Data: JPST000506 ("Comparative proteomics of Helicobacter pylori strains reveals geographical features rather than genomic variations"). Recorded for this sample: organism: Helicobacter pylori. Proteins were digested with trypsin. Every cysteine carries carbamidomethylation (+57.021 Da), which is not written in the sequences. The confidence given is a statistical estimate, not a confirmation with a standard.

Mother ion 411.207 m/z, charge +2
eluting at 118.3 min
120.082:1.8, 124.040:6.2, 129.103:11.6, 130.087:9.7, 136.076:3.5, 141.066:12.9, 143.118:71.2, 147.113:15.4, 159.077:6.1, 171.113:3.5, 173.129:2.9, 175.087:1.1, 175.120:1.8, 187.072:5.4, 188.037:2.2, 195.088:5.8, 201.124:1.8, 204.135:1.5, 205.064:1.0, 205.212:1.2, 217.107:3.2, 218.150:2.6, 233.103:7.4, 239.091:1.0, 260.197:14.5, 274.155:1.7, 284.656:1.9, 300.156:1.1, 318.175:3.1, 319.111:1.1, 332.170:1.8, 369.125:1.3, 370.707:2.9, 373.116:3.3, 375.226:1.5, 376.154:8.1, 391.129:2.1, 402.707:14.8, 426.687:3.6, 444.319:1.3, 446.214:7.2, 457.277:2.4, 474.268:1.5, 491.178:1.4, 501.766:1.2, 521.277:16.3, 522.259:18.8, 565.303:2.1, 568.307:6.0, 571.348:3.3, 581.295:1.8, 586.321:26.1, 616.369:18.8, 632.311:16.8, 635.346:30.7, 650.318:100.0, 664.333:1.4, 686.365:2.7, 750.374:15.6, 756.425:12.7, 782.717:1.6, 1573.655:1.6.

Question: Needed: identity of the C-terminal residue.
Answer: K = lysine.

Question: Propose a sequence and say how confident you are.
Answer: {"ADIM(ox)DIK": "confident"}

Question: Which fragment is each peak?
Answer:
mz,ion
147.11,y1+
260.20,y2+
375.23,y3+
522.26,y4+
635.35,y5+
318.18,y5++
750.37,y6+
187.07,b2+
300.16,b3+
129.10,y1-H2O+
130.09,y1-NH3+
571.35,y5-CH4SO+
159.08,a2+
376.15,internal DIM(ox)
491.18,internal DIM(ox)D

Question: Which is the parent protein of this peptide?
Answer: Large ribosomal subunit protein uL23 (rplW, P66119, Helicobacter pylori), residues 2 to 8.

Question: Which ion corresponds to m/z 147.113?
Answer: m/z 147.113, ion y1+, the last residue (K), charge 1+.

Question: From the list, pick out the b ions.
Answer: b2 and b3.

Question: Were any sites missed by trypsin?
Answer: Zero missed sites.